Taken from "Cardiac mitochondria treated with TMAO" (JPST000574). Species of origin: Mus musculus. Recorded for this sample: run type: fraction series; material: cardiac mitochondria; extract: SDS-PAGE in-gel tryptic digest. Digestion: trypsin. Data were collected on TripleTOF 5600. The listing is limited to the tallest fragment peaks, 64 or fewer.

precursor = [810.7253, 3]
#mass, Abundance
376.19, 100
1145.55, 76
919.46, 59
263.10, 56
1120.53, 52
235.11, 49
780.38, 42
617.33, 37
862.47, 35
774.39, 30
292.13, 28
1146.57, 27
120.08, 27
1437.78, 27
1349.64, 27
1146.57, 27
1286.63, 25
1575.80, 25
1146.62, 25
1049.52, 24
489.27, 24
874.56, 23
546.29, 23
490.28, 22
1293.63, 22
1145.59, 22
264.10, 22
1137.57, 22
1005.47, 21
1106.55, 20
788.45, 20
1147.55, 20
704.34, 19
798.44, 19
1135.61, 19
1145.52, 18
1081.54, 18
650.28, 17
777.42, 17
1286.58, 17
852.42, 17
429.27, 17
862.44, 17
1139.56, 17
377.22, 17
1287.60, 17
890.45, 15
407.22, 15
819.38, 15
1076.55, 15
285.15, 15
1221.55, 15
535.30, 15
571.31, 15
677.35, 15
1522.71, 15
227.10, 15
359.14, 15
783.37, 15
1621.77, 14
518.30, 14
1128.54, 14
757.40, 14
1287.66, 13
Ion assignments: imm. F at 120.08 | a2 at 235.11 | b2 at 263.10 | internal-GAY at 292.13 | b3 at 376.19 | b4 at 489.27 | b5 at 546.29 | b6 at 617.33 | b7 at 780.38 | y7-CH4SO at 798.44 | y7 at 862.44 | b8-H2O at 890.45 | y8 at 919.46 | y10-CH4SO at 1081.54 | b10-H2O at 1120.53 | y10-NH3 at 1128.54 | y10 at 1145.55 | y13 at 1522.71
Call: DFLLGAYQTEFPEGPTEQLM(+15.99)K [99%]
Mods: oxidation on M20
Molecular formula: C110H164N24O36S
Calculated monoisotopic mass: 2429.1461 Da
Intensity explained: 43%
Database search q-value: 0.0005
Protein match: Bifunctional epoxide hydrolase 2 (Ephx2, P34914)
Protein's organism: Mus musculus
Precursor neutral mass: 2429.154 Da